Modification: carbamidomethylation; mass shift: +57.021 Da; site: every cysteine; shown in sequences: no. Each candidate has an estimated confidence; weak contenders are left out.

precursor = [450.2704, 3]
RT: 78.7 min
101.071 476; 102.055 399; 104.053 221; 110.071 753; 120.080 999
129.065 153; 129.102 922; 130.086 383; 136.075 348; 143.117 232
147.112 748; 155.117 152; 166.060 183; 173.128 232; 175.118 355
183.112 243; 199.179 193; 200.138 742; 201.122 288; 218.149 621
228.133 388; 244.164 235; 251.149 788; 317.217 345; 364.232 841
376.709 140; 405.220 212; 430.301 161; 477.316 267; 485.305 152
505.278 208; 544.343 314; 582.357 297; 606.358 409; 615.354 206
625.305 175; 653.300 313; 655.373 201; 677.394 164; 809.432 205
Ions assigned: {"147.112": "y_1+ +K", "218.149": "y_2+ +A", "317.217": "y_3+ +V", "430.301": "y_4+ +L", "544.343": "y_5+ +N", "251.149": "b_2+ +IH", "364.232": "b_3+ +L", "477.316": "b_4+ +L", "606.358": "b_5+ +E", "677.394": "b_6+ +A", "129.102": "y_1-H2O+", "130.086": "y_1-NH3+", "200.138": "y_2-H2O+", "201.122": "y_2-NH3+", "655.373": "y_6-NH3+", "228.133": "int(NL)", "101.071": "imm. Q", "102.055": "imm. E", "110.071": "imm. H"}
Sequence: IHLLEAQNLVAK
Reliability: almost certain
Modifications: none; Precursor mass error: +1.4 ppm; Intensity explained: 63%; Bond coverage: 10 of 11; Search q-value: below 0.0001; Taxon: Sparus aurata; Residues the ladder does not order: I1-H2

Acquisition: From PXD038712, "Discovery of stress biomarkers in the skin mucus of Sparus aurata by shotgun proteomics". Derived from Sparus aurata. Conditions of this sample: material: skin mucus; treatment: hypoxia. Enzyme used for proteolysis: trypsin. Instrument used: Q Exactive.